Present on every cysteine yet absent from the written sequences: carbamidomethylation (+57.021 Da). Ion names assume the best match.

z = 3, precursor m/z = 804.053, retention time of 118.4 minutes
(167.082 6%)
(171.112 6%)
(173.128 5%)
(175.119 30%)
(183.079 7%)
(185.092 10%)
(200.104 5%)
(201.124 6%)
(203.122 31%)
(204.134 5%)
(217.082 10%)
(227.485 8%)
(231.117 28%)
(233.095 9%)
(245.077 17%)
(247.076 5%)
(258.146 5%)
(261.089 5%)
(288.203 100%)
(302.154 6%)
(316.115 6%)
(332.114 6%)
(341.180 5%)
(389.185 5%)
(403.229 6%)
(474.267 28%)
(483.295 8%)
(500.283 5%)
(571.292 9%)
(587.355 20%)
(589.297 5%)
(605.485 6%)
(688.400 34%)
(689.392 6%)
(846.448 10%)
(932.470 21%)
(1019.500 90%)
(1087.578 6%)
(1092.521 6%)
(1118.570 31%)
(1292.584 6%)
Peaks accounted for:
* 175.119 = y1
* 288.203 = y2
* 403.229 = y3
* 474.267 = y4
* 587.355 = y5
* 688.400 = y6
* 932.470 = y8
* 1019.500 = y9
* 1118.570 = y10
* 231.117 = b2
* 302.154 = b3
* 389.185 = b4
* 589.297 = b6
* 846.448 = b9
* 1292.584 = b13
* 571.292 = b6-H2O
* 203.122 = a2
* 171.112 = int GL
* 173.128 = int SL-CO
* 201.124 = int SL
* 217.082 = int SE
* 245.077 = int DE
* 247.076 = int MD
* 258.146 = int LSG
* 316.115 = int DEA
First choice: VMASSLSGLMDEAVSEDTLADIR
Reliability: 99%
Calculated monoisotopic mass: 2409.1403 Da | Intensity explained: 84% | Protein match: Protein p34 (Pden_2468, A1B4W1) | Location: 193-215 | Protein's organism: Paracoccus denitrificans

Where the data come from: Origin (species): Paracoccus denitrificans PD1222. Experimental condition: strain: PD1222; material: cells; time: mid-exponential phase; extract: SDS lysate, tryptic peptides (SP3). For digestion, trypsin was used. These spectra were measured on Q Exactive.